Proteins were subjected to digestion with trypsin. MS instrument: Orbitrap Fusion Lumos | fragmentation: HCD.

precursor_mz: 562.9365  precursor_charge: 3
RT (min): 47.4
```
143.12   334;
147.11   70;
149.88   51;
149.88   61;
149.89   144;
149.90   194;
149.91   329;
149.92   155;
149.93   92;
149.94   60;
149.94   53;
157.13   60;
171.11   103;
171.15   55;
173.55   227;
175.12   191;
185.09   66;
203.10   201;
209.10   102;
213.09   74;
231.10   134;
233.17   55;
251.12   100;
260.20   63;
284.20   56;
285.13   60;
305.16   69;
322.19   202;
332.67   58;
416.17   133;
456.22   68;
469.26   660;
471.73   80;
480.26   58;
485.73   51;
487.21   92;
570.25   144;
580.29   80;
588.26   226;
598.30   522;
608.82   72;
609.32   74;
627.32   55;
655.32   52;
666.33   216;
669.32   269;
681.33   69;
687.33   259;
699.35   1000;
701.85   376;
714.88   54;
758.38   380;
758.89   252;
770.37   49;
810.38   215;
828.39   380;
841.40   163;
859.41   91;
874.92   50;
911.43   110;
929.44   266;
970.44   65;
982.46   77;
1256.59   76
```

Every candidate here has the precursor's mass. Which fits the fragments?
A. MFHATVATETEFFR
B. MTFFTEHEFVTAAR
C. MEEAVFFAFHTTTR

A; MFHATVATETEFFR. How many b and y ions does each candidate match? 12 for A, 1 for B and 1 for C.

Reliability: 0.99
Peak labels:
143.12  int VA-28
171.11  int VA
175.12  y_1
203.10  int TE-28
209.10  int HA
213.09  int TE-18
231.10  int TE
251.12  a_2
285.13  int FH
305.16  y_2-17
322.19  y_2
416.17  b_3
456.22  y_7-18^2
469.26  y_3
485.73  b_9-18^2
487.21  b_4
570.25  b_5-18
580.29  y_4-18
588.26  b_5
598.30  y_4
669.32  b_6-18
681.33  y_5-18
687.33  b_6
699.35  y_5
810.38  y_6-18
828.39  y_6
841.40  b_8-18
859.41  b_8
911.43  y_7-18
929.44  y_7
970.44  b_9-18
982.46  y_8-18